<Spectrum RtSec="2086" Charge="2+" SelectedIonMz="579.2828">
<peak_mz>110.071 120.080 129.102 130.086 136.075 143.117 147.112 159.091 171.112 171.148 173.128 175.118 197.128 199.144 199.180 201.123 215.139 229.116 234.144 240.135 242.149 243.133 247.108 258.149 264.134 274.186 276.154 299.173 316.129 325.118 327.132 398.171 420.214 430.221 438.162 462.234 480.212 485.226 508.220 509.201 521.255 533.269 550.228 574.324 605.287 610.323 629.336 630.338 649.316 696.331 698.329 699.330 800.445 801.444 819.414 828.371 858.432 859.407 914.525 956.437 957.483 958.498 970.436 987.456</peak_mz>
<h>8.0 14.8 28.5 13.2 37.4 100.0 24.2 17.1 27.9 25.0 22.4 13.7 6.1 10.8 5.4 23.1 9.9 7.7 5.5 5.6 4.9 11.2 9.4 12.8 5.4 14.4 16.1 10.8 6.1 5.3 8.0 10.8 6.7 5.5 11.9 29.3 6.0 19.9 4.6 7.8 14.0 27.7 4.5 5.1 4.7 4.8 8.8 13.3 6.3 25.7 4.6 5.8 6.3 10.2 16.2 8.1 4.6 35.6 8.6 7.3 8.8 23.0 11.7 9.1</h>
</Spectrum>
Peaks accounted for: y1 +K 147.112, y2 +E 276.154, y4 +AW 533.269, y6 +YY 859.407, y7 +Q 987.456, b2 +GL 171.112, b3 +Q 299.173, b4 +Y 462.234, b6 +YA 696.331, y1-H2O 129.102, y1-NH3 130.086, y7-NH3 970.436, y7-H2O++ 485.226, a2 143.117, internal LQ 242.149, internal WE 316.129, internal YY 327.132, internal YYA 398.171, internal YAWE 550.228, imm Y 136.075, imm W 159.091
Proposed sequence: GLQYYAWEK
Chance of being right: 99%
Modified residues: none
Calculated mass: 1156.5553 Da
Mass error: -3.7 ppm
Cleavages seen: 7 of 8
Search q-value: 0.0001

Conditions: Enzymatic digestion was performed using trypsin. Run on Orbitrap Exploris 480, fragmented with HCD.